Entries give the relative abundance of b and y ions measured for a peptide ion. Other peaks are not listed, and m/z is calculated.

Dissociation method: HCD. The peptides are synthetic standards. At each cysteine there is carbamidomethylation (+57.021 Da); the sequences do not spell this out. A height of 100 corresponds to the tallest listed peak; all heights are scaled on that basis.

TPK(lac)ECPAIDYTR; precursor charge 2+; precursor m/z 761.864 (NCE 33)
175.119:77% "y(1)",199.108:11% "b(2)",399.224:31% "b(3)"
439.230:41% "y(3)",528.266:18% "b(4)",542.753:5% "b(9)^2"
554.257:21% "y(4)",667.341:8% "y(5)",738.378:15% "y(6)"
835.431:100% "y(7)"

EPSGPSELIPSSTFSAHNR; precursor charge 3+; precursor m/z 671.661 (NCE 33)
175.119:16% "y(1)",227.103:2% "b(2)",289.162:5% "y(2)"
292.649:4% "y(5)^2",314.135:7% "b(3)",366.183:4% "y(6)^2"
416.707:4% "y(7)^2",426.221:8% "y(3)",460.223:8% "y(8)^2"
497.258:8% "y(4)",503.739:5% "y(9)^2",552.265:61% "y(10)^2"
584.290:26% "y(5)",608.807:8% "y(11)^2",665.349:7% "y(12)^2"
684.284:11% "b(7)",731.358:19% "y(6)",797.368:17% "b(8)"
832.406:11% "y(7)",910.452:14% "b(9)",919.438:22% "y(8)"
1006.470:22% "y(9)",1103.523:100% "y(10)",1216.607:4% "y(11)"

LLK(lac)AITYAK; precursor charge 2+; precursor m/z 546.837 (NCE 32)
147.113:83% "y(1)",218.150:16% "y(2)",227.175:19% "b(2)"
381.213:20% "y(3)",427.292:23% "b(3)",433.753:12% "y(7)^2"
498.329:20% "b(4)",595.345:34% "y(5)",666.382:100% "y(6)"
712.460:5% "b(6)",866.498:63% "y(7)",875.524:5% "b(7)"
979.582:14% "y(8)"

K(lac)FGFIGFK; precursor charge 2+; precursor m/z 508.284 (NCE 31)
147.113:18% "y(1)",294.181:9% "y(2)",334.692:1% "y(6)^2"
348.192:12% "b(2)",351.203:22% "y(3)",361.697:1% "b(6)^2"
405.213:8% "b(3)",408.226:1% "y(7)^2",464.287:8% "y(4)"
552.282:3% "b(4)",611.355:5% "y(5)",668.377:44% "y(6)"
722.387:100% "b(6)",815.445:31% "y(7)"

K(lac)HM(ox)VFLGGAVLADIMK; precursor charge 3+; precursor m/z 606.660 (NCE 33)
147.113:21% "y(1)",243.112:2% "b(3)^2",278.153:27% "y(2)"
292.647:4% "b(4)^2",338.182:21% "b(2)",345.696:2% "y(6)^2"
366.181:5% "b(5)^2",391.237:18% "y(3)",395.231:3% "y(7)^2"
422.723:5% "b(6)^2",451.234:7% "b(7)^2",479.744:16% "b(8)^2"
485.218:20% "b(3)",506.264:22% "y(4)",515.263:8% "b(9)^2"
577.301:72% "y(5)",584.286:52% "b(4)",690.385:100% "y(6)"
731.354:47% "b(5)",789.454:41% "y(7)",844.439:14% "b(6)"
860.491:9% "y(8)",901.460:7% "b(7)",917.512:14% "y(9)"
958.482:30% "b(8)",974.534:45% "y(10)",1029.519:39% "b(9)"
1087.618:7% "y(11)",1128.587:9% "b(10)"

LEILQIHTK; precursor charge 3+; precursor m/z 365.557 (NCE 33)
147.113:25% "y(1)",243.134:62% "b(2)",248.160:48% "y(2)"
356.218:6% "b(3)",370.227:6% "y(6)^2",385.219:100% "y(3)"
498.303:50% "y(4)",626.362:42% "y(5)",739.446:61% "y(6)"

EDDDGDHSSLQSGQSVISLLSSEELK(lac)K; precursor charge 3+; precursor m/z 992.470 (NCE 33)
147.113:19% "y(1)",245.077:5% "b(2)",347.229:55% "y(2)"
460.313:24% "y(3)",475.131:2% "b(4)",536.197:2% "b(10)^2"
589.356:24% "y(4)",600.226:3% "b(11)^2",603.335:3% "y(10)^2"
643.742:3% "b(12)^2",647.179:2% "b(6)",672.253:7% "b(13)^2"
718.398:14% "y(5)",736.282:11% "b(14)^2",779.798:22% "b(15)^2"
784.238:8% "b(7)",805.430:42% "y(6)",829.332:6% "b(16)^2"
871.270:10% "b(8)",885.874:2% "b(17)^2",892.462:100% "y(7)"
958.302:11% "b(9)",1005.546:77% "y(8)",1071.386:28% "b(10)"
1118.630:26% "y(9)",1199.445:57% "b(11)",1205.662:79% "y(10)"
1286.477:14% "b(12)",1318.746:53% "y(11)",1343.498:16% "b(13)"
1417.815:7% "y(12)",1471.557:12% "b(14)",1504.847:8% "y(13)"
1558.589:4% "b(15)",1657.657:4% "b(16)",1770.741:4% "b(17)"